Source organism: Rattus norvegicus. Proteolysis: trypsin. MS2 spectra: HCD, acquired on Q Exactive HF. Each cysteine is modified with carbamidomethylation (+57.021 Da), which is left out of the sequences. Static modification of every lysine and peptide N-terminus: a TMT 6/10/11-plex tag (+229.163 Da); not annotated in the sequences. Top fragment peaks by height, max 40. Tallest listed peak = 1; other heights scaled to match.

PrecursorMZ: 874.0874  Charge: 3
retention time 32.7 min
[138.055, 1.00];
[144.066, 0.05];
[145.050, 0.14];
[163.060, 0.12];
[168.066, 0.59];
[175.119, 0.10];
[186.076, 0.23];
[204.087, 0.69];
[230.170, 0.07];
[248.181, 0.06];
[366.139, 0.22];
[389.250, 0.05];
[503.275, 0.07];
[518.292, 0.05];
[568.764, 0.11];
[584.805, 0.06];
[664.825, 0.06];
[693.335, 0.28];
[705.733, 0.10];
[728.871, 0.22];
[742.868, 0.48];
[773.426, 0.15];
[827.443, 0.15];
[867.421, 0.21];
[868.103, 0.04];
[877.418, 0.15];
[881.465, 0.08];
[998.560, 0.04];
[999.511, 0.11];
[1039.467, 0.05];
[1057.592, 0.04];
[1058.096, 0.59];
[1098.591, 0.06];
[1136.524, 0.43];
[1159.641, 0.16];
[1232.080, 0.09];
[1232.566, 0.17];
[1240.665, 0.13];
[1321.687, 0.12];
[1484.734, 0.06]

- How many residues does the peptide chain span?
  Residue count: 18.

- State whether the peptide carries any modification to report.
  No, there is none to report.

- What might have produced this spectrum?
  ECKEYCGVPGDGYEELTR (secure)

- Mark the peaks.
  * 175.119 = y1 +R
* 389.250 = y3 +LT
* 518.292 = y4 +E
* 867.421 = y7 +GYE
* 1039.467 = y9 +GD
* 1136.524 = y10 +P
* 568.764 = y10(2+)
* 503.275 = b4(2+)
* 584.805 = b5(2+) +Y
* 664.825 = b6(2+) +C
* 693.335 = b7(2+) +G
* 1484.734 = b8 +V
* 742.868 = b8(2+)
* 877.418 = b11(2+) +PGD
* 230.170 = tag ion

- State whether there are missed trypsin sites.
  Count: 1. Location: after K3.